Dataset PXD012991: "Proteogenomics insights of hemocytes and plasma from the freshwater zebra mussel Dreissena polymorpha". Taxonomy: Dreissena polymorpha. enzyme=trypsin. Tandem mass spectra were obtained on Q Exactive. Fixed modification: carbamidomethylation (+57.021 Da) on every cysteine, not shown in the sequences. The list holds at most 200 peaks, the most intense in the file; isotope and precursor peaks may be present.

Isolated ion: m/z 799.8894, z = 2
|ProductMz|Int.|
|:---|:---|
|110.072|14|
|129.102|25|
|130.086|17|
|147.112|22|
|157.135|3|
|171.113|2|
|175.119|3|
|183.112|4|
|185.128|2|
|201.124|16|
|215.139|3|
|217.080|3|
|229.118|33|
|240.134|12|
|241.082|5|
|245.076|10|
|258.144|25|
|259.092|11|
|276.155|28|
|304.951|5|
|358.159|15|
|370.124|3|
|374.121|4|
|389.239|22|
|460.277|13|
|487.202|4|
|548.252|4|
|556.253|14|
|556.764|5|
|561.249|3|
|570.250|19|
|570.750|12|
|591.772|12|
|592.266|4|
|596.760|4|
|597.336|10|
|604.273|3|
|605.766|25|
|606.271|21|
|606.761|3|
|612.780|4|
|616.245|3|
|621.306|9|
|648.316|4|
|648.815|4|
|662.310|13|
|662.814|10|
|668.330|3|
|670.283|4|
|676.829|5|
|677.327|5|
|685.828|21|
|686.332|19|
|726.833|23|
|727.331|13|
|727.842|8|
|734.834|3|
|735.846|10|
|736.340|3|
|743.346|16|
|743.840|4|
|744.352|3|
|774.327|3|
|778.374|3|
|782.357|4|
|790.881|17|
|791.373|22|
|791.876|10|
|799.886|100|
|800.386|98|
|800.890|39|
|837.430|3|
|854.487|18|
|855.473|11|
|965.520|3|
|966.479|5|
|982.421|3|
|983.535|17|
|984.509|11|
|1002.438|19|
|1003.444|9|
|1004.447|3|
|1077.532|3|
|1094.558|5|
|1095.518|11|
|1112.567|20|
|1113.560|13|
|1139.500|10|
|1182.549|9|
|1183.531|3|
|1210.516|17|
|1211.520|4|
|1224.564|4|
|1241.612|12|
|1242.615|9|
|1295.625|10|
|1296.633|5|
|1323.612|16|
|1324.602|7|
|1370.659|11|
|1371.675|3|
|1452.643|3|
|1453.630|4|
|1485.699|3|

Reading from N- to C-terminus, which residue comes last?
Lysine, K.

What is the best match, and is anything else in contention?
LDEEEETRHALEK
Confidence: 0.99

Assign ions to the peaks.
ion	m/z
imm. H	110.07
y1-H2O	129.10
y1-NH3	130.09
y1	147.11
internal AL-CO	157.14
internal AL	185.13
a2	201.12
internal DE-CO	217.08
b2	229.12
internal EE-H2O	241.08
internal DE	245.08
y2-H2O	258.14
internal EE	259.09
y2	276.16
b3	358.16
internal DEE	374.12
y3	389.24
y4	460.28
b4	487.20
b9-H2O(2+)	561.25
b9(2+)	570.25
b9(2+) isotope	570.75
b10-H2O(2+)	596.76
y5	597.34
b10(2+)	605.77
b10(2+) isotope	606.27
b5	616.25
y10(2+)	621.31
b11(2+)	662.31
b11(2+) isotope	662.81
y11-H2O(2+)	676.83
y11-NH3(2+)	677.33
y11(2+)	685.83
y11(2+) isotope	686.33
b12(2+)	726.83
b12(2+) isotope	727.33
y12-NH3(2+)	734.83
y12(2+)	743.35
precursor-H2O(2+)	790.88
precursor-NH3(2+)	791.37
precursor-NH3(2+) isotope	791.88
precursor(2+)	799.89
precursor(2+) isotope	800.39
precursor(2+) 2nd isotope	800.89
y7	854.49
y8-H2O	965.52
y8	983.54
b8	1002.44
b8 isotope	1003.44
b8 2nd isotope	1004.45
y9-H2O	1094.56
y9	1112.57
b9	1139.50
b10	1210.52
b10 isotope	1211.52
y10-NH3	1224.56
y10	1241.61
y10 isotope	1242.62
a11	1295.63
a11 isotope	1296.63
b11	1323.61
y11	1370.66
b12	1452.64
y12	1485.70

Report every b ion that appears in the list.
b2, b3, b4, b5, b8, b9, b10, b11 and b12.

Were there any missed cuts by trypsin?
Missed sites: 1, after R8.

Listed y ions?
y1, y2, y3, y4, y5, y7, y8, y9, y10, y11 and y12.

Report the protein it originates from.
Myosin motor domain-containing protein (DPMN_026642, A0A9D4RDQ0), residues 1245 to 1257 (not unique: other genes encoding it, 1).